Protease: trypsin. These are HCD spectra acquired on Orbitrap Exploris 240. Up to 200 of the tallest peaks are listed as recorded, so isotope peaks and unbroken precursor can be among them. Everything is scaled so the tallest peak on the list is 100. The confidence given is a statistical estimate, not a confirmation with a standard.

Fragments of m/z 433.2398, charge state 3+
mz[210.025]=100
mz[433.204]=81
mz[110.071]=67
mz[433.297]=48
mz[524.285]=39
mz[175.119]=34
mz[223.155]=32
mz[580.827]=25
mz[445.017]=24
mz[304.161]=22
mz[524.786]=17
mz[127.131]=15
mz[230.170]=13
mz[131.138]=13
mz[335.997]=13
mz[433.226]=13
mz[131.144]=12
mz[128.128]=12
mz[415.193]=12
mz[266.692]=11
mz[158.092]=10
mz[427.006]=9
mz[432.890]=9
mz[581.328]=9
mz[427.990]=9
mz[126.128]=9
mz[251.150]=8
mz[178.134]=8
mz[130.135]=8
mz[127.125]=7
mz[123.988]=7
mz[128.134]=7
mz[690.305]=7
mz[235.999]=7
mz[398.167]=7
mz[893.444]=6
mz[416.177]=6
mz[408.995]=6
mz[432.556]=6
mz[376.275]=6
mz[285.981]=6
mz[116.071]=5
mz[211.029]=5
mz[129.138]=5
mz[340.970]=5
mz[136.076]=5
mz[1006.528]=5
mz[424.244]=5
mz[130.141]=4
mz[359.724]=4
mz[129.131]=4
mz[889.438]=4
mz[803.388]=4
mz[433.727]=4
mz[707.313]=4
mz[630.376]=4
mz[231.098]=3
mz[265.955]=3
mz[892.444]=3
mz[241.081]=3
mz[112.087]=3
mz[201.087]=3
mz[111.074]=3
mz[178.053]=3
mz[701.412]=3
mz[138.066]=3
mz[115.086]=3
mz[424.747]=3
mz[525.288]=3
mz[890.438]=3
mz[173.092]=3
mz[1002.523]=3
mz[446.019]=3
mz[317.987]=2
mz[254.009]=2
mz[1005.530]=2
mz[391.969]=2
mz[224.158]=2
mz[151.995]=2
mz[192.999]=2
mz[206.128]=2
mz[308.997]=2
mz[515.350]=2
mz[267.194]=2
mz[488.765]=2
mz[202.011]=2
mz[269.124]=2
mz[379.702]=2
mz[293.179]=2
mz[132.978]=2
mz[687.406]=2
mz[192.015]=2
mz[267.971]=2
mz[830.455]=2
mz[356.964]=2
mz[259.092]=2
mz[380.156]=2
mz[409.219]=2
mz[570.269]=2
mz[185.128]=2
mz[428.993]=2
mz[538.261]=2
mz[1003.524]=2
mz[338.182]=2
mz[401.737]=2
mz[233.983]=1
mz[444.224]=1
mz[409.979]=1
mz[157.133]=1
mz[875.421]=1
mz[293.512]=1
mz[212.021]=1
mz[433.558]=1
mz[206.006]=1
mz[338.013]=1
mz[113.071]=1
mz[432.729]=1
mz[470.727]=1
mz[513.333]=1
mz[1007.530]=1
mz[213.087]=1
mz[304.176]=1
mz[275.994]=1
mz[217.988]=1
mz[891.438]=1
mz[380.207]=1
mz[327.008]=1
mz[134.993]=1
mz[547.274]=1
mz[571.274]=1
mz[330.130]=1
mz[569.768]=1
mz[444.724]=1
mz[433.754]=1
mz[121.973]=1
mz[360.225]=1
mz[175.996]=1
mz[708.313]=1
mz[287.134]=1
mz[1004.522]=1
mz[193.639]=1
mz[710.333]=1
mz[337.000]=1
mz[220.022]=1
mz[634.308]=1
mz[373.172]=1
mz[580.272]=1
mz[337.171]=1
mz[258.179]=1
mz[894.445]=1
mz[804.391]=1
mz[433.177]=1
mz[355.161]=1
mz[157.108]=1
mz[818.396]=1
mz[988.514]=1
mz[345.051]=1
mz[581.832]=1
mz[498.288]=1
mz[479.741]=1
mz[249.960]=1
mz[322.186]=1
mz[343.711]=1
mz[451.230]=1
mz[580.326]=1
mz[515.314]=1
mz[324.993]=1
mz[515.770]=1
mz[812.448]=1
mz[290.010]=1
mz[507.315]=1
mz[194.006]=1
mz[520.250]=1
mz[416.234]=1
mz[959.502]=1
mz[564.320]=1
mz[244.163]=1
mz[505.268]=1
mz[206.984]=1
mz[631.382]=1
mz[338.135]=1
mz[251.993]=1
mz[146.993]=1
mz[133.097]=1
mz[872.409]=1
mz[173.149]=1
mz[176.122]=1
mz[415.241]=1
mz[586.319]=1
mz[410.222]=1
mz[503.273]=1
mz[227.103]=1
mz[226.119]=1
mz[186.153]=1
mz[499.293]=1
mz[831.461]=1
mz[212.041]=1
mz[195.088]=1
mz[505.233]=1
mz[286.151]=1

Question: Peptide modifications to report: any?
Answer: Yep: a TMT 6/10/11-plex tag on K9.

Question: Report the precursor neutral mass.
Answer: In daltons, 1296.698, from (m/z − 1.00728) × 3.

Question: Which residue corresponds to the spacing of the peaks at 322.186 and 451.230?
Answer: Taking the difference yields 129.044, in agreement with glutamate (E), residue mass 129.043.

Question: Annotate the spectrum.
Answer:
376.275: y1
266.692: y2++
359.724: y4++
424.244: y5++
488.765: y6++
524.285: y7++
580.827: y8++
251.150: b2
322.186: b3
451.230: b4
226.119: b4++
580.272: b5
515.350: y2-NH3
258.179: y2-NH3++
630.376: y3-NH3
701.412: y4-NH3
830.455: y5-NH3
415.241: y5-H2O++
959.502: y6-NH3
515.770: y7-NH3++
304.176: b3-H2O
223.155: a2
330.130: int. AEE
110.071: imm(H)
112.087: imm(R-NH3)
230.170: intact tag
126.128: reporter
127.125: reporter
127.131: reporter
128.128: reporter
128.134: reporter
129.131: reporter
129.138: reporter
130.135: reporter
130.141: reporter
131.138: reporter
131.144: reporter
111.074: imm(H) M+1
224.158: a2 M+1
267.194: y2++ M+1
360.225: y4++ M+1
424.747: y5++ M+1
524.786: y7++ M+1
525.288: y7++ M+2
581.328: y8++ M+1
581.832: y8++ M+2
631.382: y3-NH3 M+1
831.461: y5-NH3 M+1

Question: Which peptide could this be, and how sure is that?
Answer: HIAEEADRK[TMT6plex]
Est. probability: 0.99